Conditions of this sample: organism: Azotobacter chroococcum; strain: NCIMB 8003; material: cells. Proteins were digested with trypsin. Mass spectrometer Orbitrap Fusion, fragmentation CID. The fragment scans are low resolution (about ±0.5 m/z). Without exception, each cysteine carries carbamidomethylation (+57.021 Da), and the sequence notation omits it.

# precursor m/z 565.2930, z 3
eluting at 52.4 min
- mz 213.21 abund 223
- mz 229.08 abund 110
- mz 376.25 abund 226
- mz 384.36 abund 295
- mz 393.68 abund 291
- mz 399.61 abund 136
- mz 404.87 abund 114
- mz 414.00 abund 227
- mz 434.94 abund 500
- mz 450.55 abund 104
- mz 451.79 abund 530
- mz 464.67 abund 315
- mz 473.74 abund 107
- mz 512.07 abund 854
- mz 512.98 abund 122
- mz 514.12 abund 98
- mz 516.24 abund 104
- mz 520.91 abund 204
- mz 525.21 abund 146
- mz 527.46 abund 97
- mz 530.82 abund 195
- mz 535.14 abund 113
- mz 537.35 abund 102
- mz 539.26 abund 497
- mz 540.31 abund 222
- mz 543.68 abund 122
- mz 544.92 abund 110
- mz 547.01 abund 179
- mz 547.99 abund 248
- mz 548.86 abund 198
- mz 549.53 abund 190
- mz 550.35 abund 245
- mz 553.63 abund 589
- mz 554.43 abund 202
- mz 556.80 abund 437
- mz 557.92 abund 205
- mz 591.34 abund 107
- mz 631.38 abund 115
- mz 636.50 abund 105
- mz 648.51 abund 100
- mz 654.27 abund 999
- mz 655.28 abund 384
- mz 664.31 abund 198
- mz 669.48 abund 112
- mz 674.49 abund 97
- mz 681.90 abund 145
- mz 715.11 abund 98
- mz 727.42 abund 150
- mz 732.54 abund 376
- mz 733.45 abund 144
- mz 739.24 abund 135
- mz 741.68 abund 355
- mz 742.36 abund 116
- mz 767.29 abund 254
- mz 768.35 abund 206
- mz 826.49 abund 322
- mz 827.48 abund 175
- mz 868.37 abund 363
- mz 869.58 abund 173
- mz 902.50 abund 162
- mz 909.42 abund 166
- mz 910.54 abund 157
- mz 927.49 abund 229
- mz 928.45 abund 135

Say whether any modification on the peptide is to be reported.
No, there is none to report.

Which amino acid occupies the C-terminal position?
R = arginine.

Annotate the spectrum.
213.21 [b2], 376.25 [y3], 384.36 [y6^2+], 404.87 [b8-18^2+], 414.00 [b8^2+], 434.94 [y7^2+], 464.67 [b9^2+], 512.07 [b10-18^2+], 520.91 [b10^2+], 525.21 [b5], 539.26 [y4], 540.31 [y4 isotope], 654.27 [y5], 655.28 [y5 isotope], 727.42 [b7], 741.68 [y13^2+], 767.29 [y6], 826.49 [b8], 827.48 [b8 isotope], 868.37 [y7], 927.49 [b9], 928.45 [b9 isotope]

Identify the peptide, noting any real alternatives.
1. VISPQDSVTLDYNSR, probability 99%

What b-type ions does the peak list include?
b2, b5, b7, b8, b9 and b10.

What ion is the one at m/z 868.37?
m/z: 868.37 | Ion: y7 | Description: the last 7 residues (TLDYNSR), charge 1+

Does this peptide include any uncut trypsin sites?
None present.